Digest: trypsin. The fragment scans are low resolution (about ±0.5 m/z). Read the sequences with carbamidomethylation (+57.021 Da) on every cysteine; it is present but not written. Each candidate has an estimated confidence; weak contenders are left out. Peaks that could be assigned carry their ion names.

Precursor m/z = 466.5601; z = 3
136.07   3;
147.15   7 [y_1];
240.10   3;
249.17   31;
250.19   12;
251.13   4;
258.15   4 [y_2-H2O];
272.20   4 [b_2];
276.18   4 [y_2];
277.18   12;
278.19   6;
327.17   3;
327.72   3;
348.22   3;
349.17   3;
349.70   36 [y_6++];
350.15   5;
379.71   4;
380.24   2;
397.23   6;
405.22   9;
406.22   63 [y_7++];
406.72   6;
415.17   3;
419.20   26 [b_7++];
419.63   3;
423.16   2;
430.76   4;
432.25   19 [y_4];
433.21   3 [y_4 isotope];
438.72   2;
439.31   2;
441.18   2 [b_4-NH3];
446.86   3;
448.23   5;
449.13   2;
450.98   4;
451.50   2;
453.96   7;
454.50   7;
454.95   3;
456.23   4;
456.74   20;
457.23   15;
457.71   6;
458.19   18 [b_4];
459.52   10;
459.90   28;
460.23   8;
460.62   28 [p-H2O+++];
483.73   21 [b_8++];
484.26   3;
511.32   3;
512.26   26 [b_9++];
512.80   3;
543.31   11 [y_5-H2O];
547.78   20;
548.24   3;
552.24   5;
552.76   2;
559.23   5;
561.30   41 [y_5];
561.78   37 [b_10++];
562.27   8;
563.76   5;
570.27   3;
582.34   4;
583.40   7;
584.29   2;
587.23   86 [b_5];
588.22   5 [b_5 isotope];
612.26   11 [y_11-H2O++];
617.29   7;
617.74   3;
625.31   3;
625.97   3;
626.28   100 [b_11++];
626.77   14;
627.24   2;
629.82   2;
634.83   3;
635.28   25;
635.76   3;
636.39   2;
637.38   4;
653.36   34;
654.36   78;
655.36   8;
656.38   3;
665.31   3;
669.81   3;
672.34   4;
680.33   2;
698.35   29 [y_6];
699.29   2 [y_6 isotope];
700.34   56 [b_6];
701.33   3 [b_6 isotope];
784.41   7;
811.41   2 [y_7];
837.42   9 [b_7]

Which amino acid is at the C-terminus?
Lysine (K)

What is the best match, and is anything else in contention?
RDGEEIHEGVEK (confidence 99%)

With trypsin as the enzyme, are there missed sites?
1, located after R1.

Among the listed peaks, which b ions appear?
b2, b4, b5, b6, b7, b8, b9, b10 and b11.

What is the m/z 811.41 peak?
For m/z 811.41, the assignment is y_7: the last 7 residues (IHEGVEK), charge 1+.